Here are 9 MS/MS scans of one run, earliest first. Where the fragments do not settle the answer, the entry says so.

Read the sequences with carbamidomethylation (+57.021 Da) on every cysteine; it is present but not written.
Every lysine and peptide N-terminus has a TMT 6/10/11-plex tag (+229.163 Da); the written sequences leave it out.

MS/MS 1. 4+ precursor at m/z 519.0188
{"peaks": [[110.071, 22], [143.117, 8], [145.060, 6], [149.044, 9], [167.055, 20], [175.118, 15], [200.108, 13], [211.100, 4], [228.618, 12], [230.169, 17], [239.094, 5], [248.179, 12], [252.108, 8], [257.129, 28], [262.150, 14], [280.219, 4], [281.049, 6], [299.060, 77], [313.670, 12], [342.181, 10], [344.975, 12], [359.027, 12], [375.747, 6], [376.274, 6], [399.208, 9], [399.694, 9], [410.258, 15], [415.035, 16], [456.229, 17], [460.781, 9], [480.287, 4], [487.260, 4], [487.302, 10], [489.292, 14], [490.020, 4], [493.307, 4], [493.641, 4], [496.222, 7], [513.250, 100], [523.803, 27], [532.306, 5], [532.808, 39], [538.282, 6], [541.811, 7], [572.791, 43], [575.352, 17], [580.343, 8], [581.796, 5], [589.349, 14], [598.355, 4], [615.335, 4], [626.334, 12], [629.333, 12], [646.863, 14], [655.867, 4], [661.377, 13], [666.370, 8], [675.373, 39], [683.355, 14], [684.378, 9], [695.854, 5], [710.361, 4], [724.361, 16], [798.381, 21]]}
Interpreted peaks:
175.118,y1+
262.150,y2+
399.208,y3+
200.108,y3++
456.229,y4+
228.618,y4++
513.250,y5+
257.129,y5++
626.334,y6+
313.670,y6++
683.355,y7+
342.181,y7++
798.381,y8+
399.694,y8++
375.747,b2++
538.282,b5++
581.796,b6++
695.854,b8++
724.361,b9++
410.258,b3-H3PO4++
460.781,b4-H3PO4++
489.292,b5-H3PO4++
532.808,b6-H3PO4++
572.791,b6-H2O++
589.349,b7-H3PO4++
629.333,b7-H2O++
646.863,b8-H3PO4++
675.373,b9-H3PO4++
145.060,int(GS)
252.108,int(GGH)
110.071,immonium H
230.169,cleaved tag
Shortlist:
* KYS[Phospho]TGSLN[Deamidated]GLGGHSR (confidence 0.90)
Error: +0.2 ppm
Protein: Pleckstrin homology-like domain family B member 2 isoform X1 (phldb2a, A0AC58GN56)
Order taken from the database: K1-Y2, S3-G5

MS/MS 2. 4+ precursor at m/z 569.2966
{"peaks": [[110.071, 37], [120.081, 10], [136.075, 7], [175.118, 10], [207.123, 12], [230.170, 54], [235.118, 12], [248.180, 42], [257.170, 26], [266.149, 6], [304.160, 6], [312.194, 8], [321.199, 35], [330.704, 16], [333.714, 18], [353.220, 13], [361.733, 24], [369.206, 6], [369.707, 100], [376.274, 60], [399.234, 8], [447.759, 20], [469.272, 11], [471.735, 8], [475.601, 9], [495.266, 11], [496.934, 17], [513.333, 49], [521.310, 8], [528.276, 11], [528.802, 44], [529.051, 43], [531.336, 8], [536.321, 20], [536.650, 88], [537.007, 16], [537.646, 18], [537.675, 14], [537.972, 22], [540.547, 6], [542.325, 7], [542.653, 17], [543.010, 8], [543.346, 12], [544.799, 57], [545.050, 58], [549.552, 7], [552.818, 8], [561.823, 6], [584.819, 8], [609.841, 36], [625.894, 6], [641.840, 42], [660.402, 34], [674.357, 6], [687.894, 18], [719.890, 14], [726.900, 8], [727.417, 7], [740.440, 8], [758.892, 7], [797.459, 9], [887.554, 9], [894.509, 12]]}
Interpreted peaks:
376.274,y1+
513.333,y2+
257.170,y2++
660.402,y3+
330.704,y3++
797.459,y4+
399.234,y4++
894.509,y5+
447.759,y5++
719.890,y10++
687.894,y10-CH4SO++
312.194,b4-H3PO4++
369.707,b5-H3PO4++
471.735,b7-H3PO4++
528.276,b8-H3PO4++
584.819,b9-H3PO4++
641.840,b10-H3PO4++
758.892,b12-H3PO4++
544.799,precursor-H3PO4++++
207.123,int(PH-CO)
235.118,int(PH)
110.071,immonium H
120.081,immonium F
230.170,cleaved tag
545.050,precursor-H3PO4++++ iso1
Shortlist:
* APS[Phospho]RN[Deamidated]GM[Oxidation]ILNPHFHK (confidence 0.90)
Error: +1.2 ppm
Protein: Large ribosomal subunit protein eL13 (rpl13, Q90Z10)
Order taken from the database: A1-N5, G6-N10

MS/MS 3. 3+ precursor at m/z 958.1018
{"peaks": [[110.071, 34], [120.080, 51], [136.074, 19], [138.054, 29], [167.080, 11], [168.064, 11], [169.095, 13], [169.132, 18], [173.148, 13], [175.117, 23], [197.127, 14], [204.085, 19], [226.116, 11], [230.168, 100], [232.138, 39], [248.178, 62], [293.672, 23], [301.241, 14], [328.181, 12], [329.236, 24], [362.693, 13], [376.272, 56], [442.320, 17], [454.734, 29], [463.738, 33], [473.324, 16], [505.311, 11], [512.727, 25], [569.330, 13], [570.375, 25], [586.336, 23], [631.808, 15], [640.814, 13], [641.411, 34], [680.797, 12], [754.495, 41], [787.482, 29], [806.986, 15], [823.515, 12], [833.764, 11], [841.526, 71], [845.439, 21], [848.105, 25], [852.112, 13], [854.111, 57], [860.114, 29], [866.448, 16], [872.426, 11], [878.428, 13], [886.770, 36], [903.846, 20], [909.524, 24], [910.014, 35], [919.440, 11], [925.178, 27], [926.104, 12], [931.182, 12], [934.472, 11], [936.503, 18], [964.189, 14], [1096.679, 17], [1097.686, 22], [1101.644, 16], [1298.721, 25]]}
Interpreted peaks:
175.117,y1+
232.138,y2+
586.336,y5+
293.672,y5++
512.727,y9++
329.236,b1+
442.320,b2+
570.375,b3+
641.411,b4+
754.495,b5+
841.526,b6+
1101.644,b8+
328.181,y6-H3PO4++
463.738,y9-H3PO4++
823.515,b6-H2O+
1298.721,b10-H3PO4+
301.241,a1+
136.074,immonium Y
230.168,cleaved tag
Shortlist:
* VLQALSPYQS[Phospho]PSTS[Phospho]PSSS[Phospho]PTRGR (confidence 0.50)
* VLQALSPYQSPS[Phospho]TS[Phospho]PSSS[Phospho]PTRGR (confidence 0.15)
* VLQALSPYQS[Phospho]PS[Phospho]TSPSSS[Phospho]PTRGR (confidence 0.05)
* VLQALSPYQSPST[Phospho]S[Phospho]PSSS[Phospho]PTRGR (confidence 0.05)
The site of the modification is ambiguous.

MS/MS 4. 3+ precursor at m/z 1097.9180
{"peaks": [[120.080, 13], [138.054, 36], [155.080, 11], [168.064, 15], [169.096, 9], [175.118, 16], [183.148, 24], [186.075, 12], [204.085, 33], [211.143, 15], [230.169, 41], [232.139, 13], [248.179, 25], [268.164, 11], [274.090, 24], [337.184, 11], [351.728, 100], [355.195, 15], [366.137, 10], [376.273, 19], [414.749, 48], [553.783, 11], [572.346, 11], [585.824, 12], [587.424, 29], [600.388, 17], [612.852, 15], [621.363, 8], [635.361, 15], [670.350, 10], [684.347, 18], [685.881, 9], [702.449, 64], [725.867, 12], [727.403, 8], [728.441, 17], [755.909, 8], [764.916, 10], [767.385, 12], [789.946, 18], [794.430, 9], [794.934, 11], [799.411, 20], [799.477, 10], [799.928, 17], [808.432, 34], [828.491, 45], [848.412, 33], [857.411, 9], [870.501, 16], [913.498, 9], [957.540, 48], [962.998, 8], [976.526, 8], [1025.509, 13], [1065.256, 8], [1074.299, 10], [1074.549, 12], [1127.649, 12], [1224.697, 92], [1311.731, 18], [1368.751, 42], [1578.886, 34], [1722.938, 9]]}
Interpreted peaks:
175.118,y1+
232.139,y2+
572.346,y5+
728.441,y7+
799.477,y8+
870.501,y9+
957.540,y10+
1127.649,y12+
1224.697,y13+
612.852,y13++
1311.731,y14+
1368.751,y15+
1578.886,y17+
789.946,y17++
1722.938,y19+
587.424,b1+
702.449,b2+
351.728,b2++
684.347,b9++
828.491,b4-H3PO4+
414.749,b4-H3PO4++
553.783,b6-H2O++
585.824,b8-H3PO4++
635.361,b9-H3PO4++
685.881,b10-H3PO4++
725.867,b10-H2O++
764.916,b12-H3PO4++
808.432,b13-H3PO4++
848.412,b13-H2O++
913.498,b15-H3PO4++
1025.509,b17-H2O++
1065.256,precursor-H3PO4+++
155.080,int(PG)
183.148,int(PI-CO)
211.143,int(PI)
268.164,int(PIG)
355.195,int(GSPI)
230.169,cleaved tag
Shortlist:
* KN[Deamidated]GS[Phospho]PTSGVTTGSPIGSPGISAAGVNLLGR (confidence 0.90)
Error: +1.3 ppm
Protein: Protein FAM117B isoform X1 (fam117bb, A0AB32TZJ0)
Order taken from the database: G3-V9, G12-S13, P14-I15, G19-I20, G24-V25, N26-L28

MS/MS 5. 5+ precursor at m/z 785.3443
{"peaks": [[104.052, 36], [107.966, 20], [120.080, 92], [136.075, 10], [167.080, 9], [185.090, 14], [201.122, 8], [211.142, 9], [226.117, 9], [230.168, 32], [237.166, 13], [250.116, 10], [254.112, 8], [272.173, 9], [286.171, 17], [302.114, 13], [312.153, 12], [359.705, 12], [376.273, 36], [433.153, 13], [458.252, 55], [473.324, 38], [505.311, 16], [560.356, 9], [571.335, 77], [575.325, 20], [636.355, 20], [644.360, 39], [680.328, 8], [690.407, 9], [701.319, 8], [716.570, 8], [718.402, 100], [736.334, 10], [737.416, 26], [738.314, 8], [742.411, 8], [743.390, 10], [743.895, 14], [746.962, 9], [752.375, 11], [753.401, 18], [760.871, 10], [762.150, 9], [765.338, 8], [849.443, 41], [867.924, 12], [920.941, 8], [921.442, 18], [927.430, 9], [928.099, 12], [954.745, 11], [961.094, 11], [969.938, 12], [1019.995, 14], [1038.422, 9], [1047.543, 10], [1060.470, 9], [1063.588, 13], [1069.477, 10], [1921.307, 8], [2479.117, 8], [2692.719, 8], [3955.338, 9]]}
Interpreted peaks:
575.325,y5+
644.360,y9++
458.252,b2+
571.335,b3+
718.402,b4+
849.443,b5+
743.390,y11-H3PO4++
969.938,y15-H3PO4++
690.407,a4+
167.080,int(PS-H2O)
185.090,int(PS)
201.122,int(SL)
104.052,immonium M
120.080,immonium F
230.168,cleaved tag
743.895,y11-H3PO4++ iso1
Shortlist:
* NNIFMPSSLCQS[Phospho]PTGNS[Phospho]DS[Phospho]EPEEKPVGFR (confidence 0.25)
* NNIFMPS[Phospho]SLCQSPTGNS[Phospho]DS[Phospho]EPEEKPVGFR (confidence 0.15)
* NNIFMPSS[Phospho]LCQSPTGNS[Phospho]DS[Phospho]EPEEKPVGFR (confidence 0.15)
* NNIFMPS[Phospho]SLCQS[Phospho]PTGNSDS[Phospho]EPEEKPVGFR (confidence 0.10)
The site of the modification is ambiguous.

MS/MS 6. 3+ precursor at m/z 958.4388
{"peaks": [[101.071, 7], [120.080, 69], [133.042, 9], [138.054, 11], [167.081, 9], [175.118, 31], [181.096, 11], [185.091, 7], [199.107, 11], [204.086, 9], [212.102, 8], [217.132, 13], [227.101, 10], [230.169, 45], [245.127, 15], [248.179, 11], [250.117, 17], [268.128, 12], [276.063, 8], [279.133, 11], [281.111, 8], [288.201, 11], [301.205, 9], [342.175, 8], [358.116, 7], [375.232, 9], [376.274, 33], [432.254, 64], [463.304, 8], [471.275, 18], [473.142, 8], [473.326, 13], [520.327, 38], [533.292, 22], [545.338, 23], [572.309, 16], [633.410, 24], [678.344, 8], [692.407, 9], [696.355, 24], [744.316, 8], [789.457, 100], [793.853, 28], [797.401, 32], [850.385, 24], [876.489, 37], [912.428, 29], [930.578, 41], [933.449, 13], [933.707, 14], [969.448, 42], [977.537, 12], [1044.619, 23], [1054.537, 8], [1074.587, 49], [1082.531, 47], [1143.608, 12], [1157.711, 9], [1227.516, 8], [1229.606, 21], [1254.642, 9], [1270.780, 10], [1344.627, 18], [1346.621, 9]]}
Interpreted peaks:
175.118,y1+
288.201,y2+
375.232,y3+
545.338,y5+
692.407,y6+
789.457,y7+
876.489,y8+
977.537,y9+
1074.587,y10+
301.205,b1+
533.292,b3+
696.355,b4+
797.401,b5+
912.428,b6+
969.448,b7+
1082.531,b8+
1229.606,b9+
1344.627,b10+
1143.608,y11-H3PO4+
572.309,y11-H3PO4++
678.344,b4-H2O+
1054.537,a8+
167.081,int(SP-H2O)
181.096,int(PT-H2O)
185.091,int(SP)
199.107,int(PT)
217.132,int(PF-CO)
245.127,int(PF)
276.063,int(DC)
101.071,immonium Q
120.080,immonium F
133.042,immonium C(cam)
230.169,cleaved tag
Shortlist:
* AMTYTN[Deamidated]GLFDCQS[Phospho]PTSPFLGSIR (confidence 0.90)
Error: -2.4 ppm
Protein: PPFIA-binding protein 1a (ppfibp1a, A0A0J9YJ57)
Order taken from the database: M2-T3, C11-S13, L19-G20

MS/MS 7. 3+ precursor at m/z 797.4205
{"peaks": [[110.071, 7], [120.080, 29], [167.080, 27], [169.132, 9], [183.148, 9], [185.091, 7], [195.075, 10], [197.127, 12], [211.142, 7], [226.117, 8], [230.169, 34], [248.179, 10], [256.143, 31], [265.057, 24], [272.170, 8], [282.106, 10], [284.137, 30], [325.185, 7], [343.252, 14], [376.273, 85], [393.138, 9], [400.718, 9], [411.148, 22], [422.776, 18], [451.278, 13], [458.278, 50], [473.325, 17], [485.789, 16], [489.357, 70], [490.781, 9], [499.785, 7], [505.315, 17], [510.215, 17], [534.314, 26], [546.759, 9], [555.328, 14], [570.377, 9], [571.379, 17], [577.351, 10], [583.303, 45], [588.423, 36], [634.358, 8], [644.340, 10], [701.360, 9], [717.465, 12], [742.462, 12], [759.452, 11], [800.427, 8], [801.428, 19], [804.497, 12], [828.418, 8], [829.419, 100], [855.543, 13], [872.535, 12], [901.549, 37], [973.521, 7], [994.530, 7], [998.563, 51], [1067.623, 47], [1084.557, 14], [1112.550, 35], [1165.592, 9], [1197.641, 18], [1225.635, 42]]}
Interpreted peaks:
376.273,y1+
489.357,y2+
588.423,y3+
717.465,y4+
804.497,y5+
901.549,y6+
451.278,y6++
1165.592,y8+
583.303,y8++
343.252,b1+
458.278,b2+
644.340,b4+
701.360,b5+
829.419,b6+
1112.550,b8+
1225.635,b9+
485.789,y7-H3PO4++
1067.623,y8-H3PO4+
534.314,y8-H3PO4++
801.428,a6+
1084.557,a8+
1197.641,a9+
167.080,int(PS-H2O)
183.148,int(LP-CO)
185.091,int(PS)
211.142,int(LP)
226.117,int(QP)
256.143,int(PW-CO)
265.057,int(PS[Phospho])
284.137,int(PW)
230.169,cleaved tag
Shortlist:
* LN[Deamidated]GEGQPWLPS[Phospho]PSEVLK (confidence 0.90)
Error: +2.5 ppm
Protein: Interferon regulatory factor 2-binding protein 2-B (irf2bp2b, Q7T2G1)
Order taken from the database: G3-E4, P7-W8, P10-S11

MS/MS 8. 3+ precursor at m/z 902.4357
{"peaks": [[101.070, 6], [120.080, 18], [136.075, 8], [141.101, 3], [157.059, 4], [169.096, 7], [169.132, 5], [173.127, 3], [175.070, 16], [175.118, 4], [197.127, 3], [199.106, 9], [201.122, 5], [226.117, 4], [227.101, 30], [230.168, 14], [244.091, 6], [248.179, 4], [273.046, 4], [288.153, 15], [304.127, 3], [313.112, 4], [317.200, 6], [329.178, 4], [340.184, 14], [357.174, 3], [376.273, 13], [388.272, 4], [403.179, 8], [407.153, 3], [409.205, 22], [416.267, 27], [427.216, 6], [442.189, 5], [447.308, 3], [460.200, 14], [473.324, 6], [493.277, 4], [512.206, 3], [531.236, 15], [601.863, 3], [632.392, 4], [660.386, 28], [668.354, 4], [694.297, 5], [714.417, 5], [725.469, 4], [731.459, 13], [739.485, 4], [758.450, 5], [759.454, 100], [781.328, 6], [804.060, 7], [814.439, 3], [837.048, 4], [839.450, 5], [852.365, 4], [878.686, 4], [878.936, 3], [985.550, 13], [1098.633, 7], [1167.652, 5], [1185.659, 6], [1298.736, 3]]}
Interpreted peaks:
273.046,y2+
317.200,b1+
416.267,b2+
660.386,b4+
759.454,b5+
985.550,b7+
1098.633,b8+
1185.659,b9+
1298.736,b10+
175.070,y2-H3PO4+
288.153,y3-H3PO4+
403.179,y4-H3PO4+
460.200,y5-H3PO4+
531.236,y6-H3PO4+
694.297,y7-H3PO4+
781.328,y8-H3PO4+
852.365,y9-H3PO4+
1167.652,b9-H2O+
388.272,a2+
632.392,a4+
731.459,a5+
169.132,int(VP-CO)
173.127,int(LS-CO)
197.127,int(VP)
199.106,int(PE-CO)
201.122,int(LS)
227.101,int(PE)
244.091,int(AGD)
329.178,int(SLQ)
340.184,int(PEL)
357.174,int(AGDL)
407.153,int(YAGD)
427.216,int(PELS)
668.354,int(PELSLQ)
101.070,immonium Q
120.080,immonium F
136.075,immonium Y
230.168,cleaved tag
Shortlist:
* SVPFVPELSLQNSQASYAGDLSS[Phospho] (confidence 0.65)
* SVPFVPELSLQNSQASYAGDLS[Phospho]S (confidence 0.35)
The site of the modification is ambiguous.

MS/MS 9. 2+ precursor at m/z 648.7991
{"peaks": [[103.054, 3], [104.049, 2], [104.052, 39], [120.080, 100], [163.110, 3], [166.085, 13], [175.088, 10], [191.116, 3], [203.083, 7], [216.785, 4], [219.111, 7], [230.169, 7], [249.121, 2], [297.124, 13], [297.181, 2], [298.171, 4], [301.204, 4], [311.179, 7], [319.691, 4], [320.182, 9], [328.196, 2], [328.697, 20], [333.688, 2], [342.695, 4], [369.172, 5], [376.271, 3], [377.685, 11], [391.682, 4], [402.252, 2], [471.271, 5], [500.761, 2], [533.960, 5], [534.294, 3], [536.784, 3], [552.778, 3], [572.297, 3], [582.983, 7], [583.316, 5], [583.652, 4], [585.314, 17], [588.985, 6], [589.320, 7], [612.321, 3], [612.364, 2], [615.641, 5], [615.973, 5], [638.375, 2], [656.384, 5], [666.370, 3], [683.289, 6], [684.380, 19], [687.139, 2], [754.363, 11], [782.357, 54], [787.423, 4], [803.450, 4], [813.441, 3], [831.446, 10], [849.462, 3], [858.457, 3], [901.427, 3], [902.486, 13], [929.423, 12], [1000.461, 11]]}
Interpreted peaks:
166.085,y1+
297.124,y2+
301.204,b1+
402.252,b2+
683.289,b4+
782.357,b5+
929.423,b6+
1000.461,b7+
471.271,b3-H3PO4+
585.314,b4-H3PO4+
684.380,b5-H3PO4+
831.446,b6-H3PO4+
902.486,b7-H3PO4+
754.363,a5+
901.427,a6+
175.088,int(AM-CO)
191.116,int(FA-CO)
203.083,int(AM)
219.111,int(FA)
104.052,immonium M
120.080,immonium F
230.169,cleaved tag
Shortlist:
* ATS[Phospho]NVFAMF (confidence 0.98)
Error: +0.9 ppm
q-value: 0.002
Order taken from the database: S3-N4

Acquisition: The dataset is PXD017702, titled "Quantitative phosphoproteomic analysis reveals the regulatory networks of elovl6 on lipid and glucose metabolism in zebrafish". Derived from Danio rerio. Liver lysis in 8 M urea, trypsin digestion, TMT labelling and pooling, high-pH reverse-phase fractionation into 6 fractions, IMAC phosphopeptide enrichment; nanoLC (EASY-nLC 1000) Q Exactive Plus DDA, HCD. The proteins had been digested by trypsin. Measured on Q Exactive Plus (HCD).